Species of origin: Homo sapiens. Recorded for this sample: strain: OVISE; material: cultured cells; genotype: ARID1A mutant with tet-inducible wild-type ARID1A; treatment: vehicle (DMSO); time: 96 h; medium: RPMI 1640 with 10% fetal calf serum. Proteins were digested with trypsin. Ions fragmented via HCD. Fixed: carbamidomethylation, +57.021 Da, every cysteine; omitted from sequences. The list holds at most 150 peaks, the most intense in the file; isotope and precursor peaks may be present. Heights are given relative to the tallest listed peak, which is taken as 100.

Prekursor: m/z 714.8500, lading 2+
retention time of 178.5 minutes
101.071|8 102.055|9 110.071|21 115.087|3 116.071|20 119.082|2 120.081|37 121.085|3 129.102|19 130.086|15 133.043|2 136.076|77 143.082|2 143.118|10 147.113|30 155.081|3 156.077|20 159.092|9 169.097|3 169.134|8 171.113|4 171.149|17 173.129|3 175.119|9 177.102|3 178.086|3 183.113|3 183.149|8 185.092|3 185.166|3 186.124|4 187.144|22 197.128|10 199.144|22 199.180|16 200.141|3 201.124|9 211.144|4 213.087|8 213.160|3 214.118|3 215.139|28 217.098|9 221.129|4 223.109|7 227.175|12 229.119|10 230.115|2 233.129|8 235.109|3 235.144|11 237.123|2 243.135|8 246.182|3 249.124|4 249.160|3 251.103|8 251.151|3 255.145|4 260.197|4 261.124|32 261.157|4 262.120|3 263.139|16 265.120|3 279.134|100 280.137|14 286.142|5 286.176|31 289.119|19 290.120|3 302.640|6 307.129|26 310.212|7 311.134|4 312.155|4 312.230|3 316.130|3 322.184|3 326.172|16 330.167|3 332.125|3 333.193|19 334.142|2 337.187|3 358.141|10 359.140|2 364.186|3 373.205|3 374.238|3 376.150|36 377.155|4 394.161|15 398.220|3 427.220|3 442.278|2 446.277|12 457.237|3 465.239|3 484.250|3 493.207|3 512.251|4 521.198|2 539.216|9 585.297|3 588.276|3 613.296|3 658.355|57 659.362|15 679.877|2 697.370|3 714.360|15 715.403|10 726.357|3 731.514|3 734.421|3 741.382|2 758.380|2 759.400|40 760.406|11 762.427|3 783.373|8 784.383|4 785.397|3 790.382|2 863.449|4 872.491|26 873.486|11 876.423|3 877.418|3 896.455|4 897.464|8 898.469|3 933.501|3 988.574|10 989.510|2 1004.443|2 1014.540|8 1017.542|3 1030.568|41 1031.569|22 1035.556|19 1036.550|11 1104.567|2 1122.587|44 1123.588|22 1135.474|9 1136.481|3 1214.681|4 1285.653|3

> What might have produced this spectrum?
(+42.01)-TYSYLTPDLWK
Match probability: 99%

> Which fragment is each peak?
116.071 a1 | 129.102 y1-H2O | 130.086 y1-NH3 | 136.076 imm(Y) | 147.113 y1 | 159.092 imm(W) | 185.092 internal-PD-CO | 187.144 internal-LT-CO | 197.128 internal-LT-H2O | 201.124 internal-DL-CO | 213.087 internal-PD | 215.139 internal-LT | 223.109 internal-YS-CO | 229.119 internal-DL | 251.103 internal-YS | 279.134 a2 | 280.137 a2 13C | 289.119 b2-H2O | 290.120 b2-H2O 13C | 307.129 b2 | 326.172 internal-PDL | 333.193 y2 | 364.186 internal-SYL | 376.150 b3-H2O | 377.155 b3-H2O 13C | 394.161 b3 | 427.220 internal-LTPD | 446.277 y3 | 512.251 internal-PDLW | 539.216 b4-H2O | 658.355 y5 | 659.362 y5 13C | 759.400 y6 | 760.406 y6 13C | 872.491 y7 | 1017.542 y8-H2O | 1035.556 y8 | 1104.567 y9-H2O | 1122.587 y9 | 1123.588 y9 13C | 1285.653 y10

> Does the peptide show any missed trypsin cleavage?
None present.

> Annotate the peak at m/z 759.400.
The signal at m/z 759.400 corresponds to y6, namely the last 6 residues (TPDLWK), charge 1+.

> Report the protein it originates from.
Small ribosomal subunit protein uS5 (RPS2, P15880), residues 247 to 257.